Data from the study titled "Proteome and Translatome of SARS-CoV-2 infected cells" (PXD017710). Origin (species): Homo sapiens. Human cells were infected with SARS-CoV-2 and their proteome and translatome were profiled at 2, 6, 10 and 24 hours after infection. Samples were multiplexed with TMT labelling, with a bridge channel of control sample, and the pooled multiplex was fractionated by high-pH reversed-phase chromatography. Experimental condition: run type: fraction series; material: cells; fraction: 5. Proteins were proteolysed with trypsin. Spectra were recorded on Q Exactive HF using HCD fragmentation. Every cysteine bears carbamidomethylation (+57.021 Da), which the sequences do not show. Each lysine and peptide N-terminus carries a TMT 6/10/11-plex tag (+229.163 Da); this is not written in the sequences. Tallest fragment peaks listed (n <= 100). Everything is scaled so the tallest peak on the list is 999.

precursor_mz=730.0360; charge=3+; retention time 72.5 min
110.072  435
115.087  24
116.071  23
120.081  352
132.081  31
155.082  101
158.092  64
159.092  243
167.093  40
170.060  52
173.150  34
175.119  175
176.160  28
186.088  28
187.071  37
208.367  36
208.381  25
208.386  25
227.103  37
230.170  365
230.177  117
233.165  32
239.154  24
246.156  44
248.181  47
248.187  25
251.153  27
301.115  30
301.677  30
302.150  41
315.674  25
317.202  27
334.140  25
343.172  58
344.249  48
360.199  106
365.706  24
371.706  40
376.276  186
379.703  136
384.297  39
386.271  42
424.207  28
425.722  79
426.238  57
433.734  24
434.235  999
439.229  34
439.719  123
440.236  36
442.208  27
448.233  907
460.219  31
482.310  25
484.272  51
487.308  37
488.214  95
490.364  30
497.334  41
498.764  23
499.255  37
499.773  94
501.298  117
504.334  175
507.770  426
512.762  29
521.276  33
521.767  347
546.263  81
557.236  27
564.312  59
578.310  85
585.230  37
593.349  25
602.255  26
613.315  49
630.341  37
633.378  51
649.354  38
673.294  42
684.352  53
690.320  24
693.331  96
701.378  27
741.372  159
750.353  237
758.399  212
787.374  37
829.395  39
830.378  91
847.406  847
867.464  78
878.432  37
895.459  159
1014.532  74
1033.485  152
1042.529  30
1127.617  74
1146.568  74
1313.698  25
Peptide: RDEAGHFLWPGFGENAR
Probability: 99%
PTMs: only the fixed ones
Calculated monoisotopic mass: 2187.0813 Da
Mass error: +2.2 ppm
Bond coverage: 15 of 16
Protein: Phosphoenolpyruvate carboxykinase [GTP], mitochondrial (PCK2, Q16822)
Protein positions: 537-553
Order not shown by the fragments: G13-E14
Ions assigned:
- 448.233: b6++
- 847.406: y8
- 110.072: imm H
- 230.170: whole tag
- 120.081: imm F
- 521.767: b7++
- 159.092: imm W
- 750.353: y7
- 758.399: b5
- 175.119: y1
- 741.372: b5-NH3
- 895.459: b6
- 1033.485: y9
- 379.703: b5++
- 439.719: b6-NH3++
- 501.298: b2
- 360.199: y3
- 155.082: internal PG
- 693.331: y6
- 488.214: internal PGFGE
- 830.378: y8-NH3
- 578.310: b8++
- 546.263: y5
- 867.464: a6
- 1146.568: y10
- 1014.532: a7
- 158.092: y1-NH3
- 343.172: y3-NH3
- 684.352: b4-NH3
- 484.272: b2-NH3
- 613.315: b3-NH3
- 246.156: y2
- 386.271: b1
- 302.150: internal PGF
- 829.395: y8-H2O
- 878.432: b6-NH3
- 187.071: internal GE
- 630.341: b3
- 439.229: b6-H2O++
- 301.115: internal GEN
- 1042.529: b7
- 512.762: b7-H2O++
- 424.207: y8++
- 186.088: internal NA
- 251.153: b2++
- 701.378: b4
- 602.255: internal PGFGEN
- 315.674: b3++
- 334.140: internal FGE